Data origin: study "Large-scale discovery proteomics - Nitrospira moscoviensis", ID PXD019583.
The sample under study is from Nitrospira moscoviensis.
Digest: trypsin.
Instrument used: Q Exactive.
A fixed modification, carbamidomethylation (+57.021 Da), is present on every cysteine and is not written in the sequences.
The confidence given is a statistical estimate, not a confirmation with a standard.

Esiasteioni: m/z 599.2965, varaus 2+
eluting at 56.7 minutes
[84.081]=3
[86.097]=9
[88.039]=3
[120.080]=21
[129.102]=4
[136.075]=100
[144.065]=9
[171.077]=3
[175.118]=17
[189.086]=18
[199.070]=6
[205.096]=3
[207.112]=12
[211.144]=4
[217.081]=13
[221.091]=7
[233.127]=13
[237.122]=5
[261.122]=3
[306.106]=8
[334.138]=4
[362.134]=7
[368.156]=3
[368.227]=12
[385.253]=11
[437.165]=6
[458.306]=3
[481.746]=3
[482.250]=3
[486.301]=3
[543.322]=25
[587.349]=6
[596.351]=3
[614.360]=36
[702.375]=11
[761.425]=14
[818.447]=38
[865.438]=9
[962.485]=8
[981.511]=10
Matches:
1. DTYGFAGTPLR, confident, 99%
Modified residues: none | Chemical formula: C54H80N14O17 | Monoisotopic mass: 1196.5826 Da | Mass error: -3.5 ppm | Explained intensity: 78% | Neutral mass: 1196.578 Da | Stretches of unproven order: D1-T2, P9-L10
Peak assignments:
ion	m/z
immonium L/I	86.10
a1	88.04
immonium F	120.08
immonium Y	136.08
y1	175.12
a2	189.09
b2-H2O	199.07
internal-GF	205.10
internal-PL	211.14
b2	217.08
internal-YG	221.09
b3-H2O	362.13
internal-YGF	368.16
y3-NH3	368.23
y3	385.25
b4	437.17
y9-H2O++	482.25
y4	486.30
y5	543.32
y6-H2O	596.35
y6	614.36
y7	761.43
y8	818.45
y9	981.51
Likely also present: AYPYDELVAR (2+), giving y4 458.31, y5 587.35, y6 702.38, y7 865.44, y8 962.49